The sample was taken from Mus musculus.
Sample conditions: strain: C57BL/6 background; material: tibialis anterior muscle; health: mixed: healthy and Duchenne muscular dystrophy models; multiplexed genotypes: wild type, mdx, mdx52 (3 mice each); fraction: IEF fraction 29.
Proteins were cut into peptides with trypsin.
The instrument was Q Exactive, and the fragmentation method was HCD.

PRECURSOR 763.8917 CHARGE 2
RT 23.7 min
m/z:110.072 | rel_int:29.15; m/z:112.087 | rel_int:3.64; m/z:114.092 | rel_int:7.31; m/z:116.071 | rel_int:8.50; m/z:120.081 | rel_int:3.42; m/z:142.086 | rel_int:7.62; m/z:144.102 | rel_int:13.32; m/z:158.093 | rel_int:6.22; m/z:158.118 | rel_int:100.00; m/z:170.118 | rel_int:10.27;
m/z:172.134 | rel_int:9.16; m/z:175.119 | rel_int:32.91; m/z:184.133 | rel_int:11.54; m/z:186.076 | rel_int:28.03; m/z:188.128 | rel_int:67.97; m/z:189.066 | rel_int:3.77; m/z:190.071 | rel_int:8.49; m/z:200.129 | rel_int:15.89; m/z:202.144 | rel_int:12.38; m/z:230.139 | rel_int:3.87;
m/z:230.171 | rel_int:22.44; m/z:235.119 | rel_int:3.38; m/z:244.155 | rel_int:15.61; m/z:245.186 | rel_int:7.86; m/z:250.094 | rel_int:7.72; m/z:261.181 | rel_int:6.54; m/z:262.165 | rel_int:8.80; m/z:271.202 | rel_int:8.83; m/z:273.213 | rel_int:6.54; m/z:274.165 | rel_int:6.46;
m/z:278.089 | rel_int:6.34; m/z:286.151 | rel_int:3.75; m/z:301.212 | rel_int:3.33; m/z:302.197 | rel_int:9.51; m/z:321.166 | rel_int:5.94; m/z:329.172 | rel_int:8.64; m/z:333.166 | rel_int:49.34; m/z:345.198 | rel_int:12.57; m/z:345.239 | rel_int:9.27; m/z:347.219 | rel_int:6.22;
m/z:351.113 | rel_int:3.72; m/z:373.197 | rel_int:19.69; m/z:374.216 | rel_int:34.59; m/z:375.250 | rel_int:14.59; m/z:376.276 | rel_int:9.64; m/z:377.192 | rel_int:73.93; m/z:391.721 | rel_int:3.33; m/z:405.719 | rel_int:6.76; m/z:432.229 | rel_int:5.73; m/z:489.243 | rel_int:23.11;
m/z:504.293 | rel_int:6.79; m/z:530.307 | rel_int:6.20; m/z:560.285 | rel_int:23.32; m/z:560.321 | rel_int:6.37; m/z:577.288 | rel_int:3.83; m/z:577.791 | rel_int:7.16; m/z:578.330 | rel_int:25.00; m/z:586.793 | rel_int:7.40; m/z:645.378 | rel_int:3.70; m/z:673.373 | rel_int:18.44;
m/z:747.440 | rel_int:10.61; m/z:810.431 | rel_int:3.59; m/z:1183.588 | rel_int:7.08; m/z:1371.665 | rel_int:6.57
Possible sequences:
1. [TMT6plex]-DSQLHLDDAQR [confident]
Error: +0.0 ppm; From protein: Myosin, heavy polypeptide 13, skeletal muscle (Myh13, B1AR69); Order not fixed by the main ion series: L6-D7, A9-Q10
Peak labels:
m/z 374.216: y3+
m/z 175.119: y1+
m/z 110.072: imm H
m/z 560.285: b3+
m/z 489.243: y4+
m/z 230.171: intact tag
m/z 673.373: b4+
m/z 345.198: b1+
m/z 405.719: b5++
m/z 158.093: y1-NH3+
m/z 432.229: b2+
m/z 577.288: b8++
m/z 286.151: y2-NH3+
m/z 645.378: a4+
m/z 112.087: imm R-NH3
m/z 810.431: b5+